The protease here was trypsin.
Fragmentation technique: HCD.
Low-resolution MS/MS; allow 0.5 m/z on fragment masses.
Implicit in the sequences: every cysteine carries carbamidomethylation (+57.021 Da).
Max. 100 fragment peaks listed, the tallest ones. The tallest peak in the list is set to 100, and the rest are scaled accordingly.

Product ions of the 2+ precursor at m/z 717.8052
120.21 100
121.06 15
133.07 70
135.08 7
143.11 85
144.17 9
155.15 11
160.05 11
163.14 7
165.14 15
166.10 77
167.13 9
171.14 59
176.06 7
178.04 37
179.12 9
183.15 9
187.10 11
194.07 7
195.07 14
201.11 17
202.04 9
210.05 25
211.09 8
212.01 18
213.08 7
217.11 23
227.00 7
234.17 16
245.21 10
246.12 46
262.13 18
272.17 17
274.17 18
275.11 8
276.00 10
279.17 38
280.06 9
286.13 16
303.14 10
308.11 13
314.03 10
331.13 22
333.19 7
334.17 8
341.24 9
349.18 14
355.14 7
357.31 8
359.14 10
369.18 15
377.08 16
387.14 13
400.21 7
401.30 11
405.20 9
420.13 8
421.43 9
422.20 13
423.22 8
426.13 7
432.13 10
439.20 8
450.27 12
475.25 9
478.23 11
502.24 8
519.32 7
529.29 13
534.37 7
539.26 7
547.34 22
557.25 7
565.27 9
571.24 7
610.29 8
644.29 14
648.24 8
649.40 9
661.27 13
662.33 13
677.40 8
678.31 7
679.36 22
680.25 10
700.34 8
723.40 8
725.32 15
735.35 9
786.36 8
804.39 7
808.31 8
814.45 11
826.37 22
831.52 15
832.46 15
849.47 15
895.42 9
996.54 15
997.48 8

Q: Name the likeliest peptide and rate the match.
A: AVTDCTSNFCLF, firm

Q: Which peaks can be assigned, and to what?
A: 166.10 -> y1; 279.17 -> y2; 439.20 -> y3; 700.34 -> y5; 171.14 -> b2; 272.17 -> b3; 387.14 -> b4; 547.34 -> b5; 648.24 -> b6; 735.35 -> b7; 369.18 -> b4-H2O; 529.29 -> b5-H2O; 143.11 -> a2; 519.32 -> a5; 120.21 -> imm. F

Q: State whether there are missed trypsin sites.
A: No, none.

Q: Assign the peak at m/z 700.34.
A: The peak at m/z 700.34 is the ion y5, which here means the last 5 residues (NFCLF), charge 1+.